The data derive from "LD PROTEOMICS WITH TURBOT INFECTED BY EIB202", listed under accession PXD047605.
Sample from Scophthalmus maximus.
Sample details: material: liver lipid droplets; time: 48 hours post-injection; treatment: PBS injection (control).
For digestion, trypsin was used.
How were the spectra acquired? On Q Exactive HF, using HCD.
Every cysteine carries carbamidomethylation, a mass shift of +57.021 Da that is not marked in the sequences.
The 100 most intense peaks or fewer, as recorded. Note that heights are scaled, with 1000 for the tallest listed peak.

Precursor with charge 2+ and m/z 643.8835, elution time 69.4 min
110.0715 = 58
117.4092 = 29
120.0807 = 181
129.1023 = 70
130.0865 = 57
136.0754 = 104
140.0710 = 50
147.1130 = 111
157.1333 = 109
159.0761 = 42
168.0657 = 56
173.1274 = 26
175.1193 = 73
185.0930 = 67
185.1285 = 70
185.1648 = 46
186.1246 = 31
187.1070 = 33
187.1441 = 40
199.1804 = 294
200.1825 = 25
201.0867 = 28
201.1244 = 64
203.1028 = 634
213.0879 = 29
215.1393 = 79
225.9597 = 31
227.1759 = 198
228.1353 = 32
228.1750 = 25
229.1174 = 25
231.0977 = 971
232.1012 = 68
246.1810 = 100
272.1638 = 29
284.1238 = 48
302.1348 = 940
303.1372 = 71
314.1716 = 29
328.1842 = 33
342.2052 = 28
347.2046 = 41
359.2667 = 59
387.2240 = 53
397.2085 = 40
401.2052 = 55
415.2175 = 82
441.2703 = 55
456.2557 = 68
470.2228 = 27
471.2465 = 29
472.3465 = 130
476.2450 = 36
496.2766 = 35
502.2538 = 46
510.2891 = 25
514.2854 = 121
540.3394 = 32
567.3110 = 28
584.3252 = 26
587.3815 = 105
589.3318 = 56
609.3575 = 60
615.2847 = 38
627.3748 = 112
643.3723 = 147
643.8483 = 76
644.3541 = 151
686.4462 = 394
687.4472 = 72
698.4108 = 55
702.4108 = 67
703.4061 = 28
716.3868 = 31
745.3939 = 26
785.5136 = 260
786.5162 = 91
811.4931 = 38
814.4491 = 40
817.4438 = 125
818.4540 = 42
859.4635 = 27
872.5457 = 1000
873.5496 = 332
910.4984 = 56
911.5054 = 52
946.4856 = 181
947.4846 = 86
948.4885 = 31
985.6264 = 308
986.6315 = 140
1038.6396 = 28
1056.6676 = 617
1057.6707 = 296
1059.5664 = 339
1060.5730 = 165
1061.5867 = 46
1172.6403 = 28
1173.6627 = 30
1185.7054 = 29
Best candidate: TEALSVVDLIVK
Estimated probability: 0.99
Modifications: none
Formula: C58H103N13O19
Theoretical neutral mass: 1285.7493 Da
Error: +2.4 ppm
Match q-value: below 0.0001
Measured neutral mass: 1285.752 Da
Ion assignments: y1 (147.1130), y2 (246.1810), y3 (359.2667), y4 (472.3465), y5 (587.3815), y6 (686.4462), y7 (785.5136), y8 (872.5457), y9 (985.6264), y10 (1056.6676), y11 (1185.7054), b2 (231.0977), b3 (302.1348), b4 (415.2175), b5 (502.2538), y1-H2O (129.1023), y1-NH3 (130.0865), b2-H2O (213.0879), b3-H2O (284.1238), b4-H2O (397.2085), b9-H2O (910.4984), a2 (203.1028), a4 (387.2240), AL-CO internal (157.1333), LS-CO internal (173.1274), AL internal (185.1285), SV internal (187.1070), EA internal (201.0867), LS internal (201.1244), DL internal (229.1174), EAL internal (314.1716), VDL internal (328.1842), DLI internal (342.2052), EALS internal (401.2052), VDLI internal (441.2703), b2 M+1 (232.1012), b3 M+1 (303.1372), y6 M+1 (687.4472), y7 M+1 (786.5162), y8 M+1 (873.5496), b9-H2O M+1 (911.5054), y9 M+1 (986.6315), y10 M+1 (1057.6707)
Probably mixed in: IIIEDLLEATR, charge 2, m/z 643.37; its peaks: y1 (175.1193), b2 (227.1759), y3 (347.2046), y4 (476.2450), b5 (584.3252), y5 (589.3318), y6 (702.4108), y7 (817.4438), y8 (946.4856), y9 (1059.5664)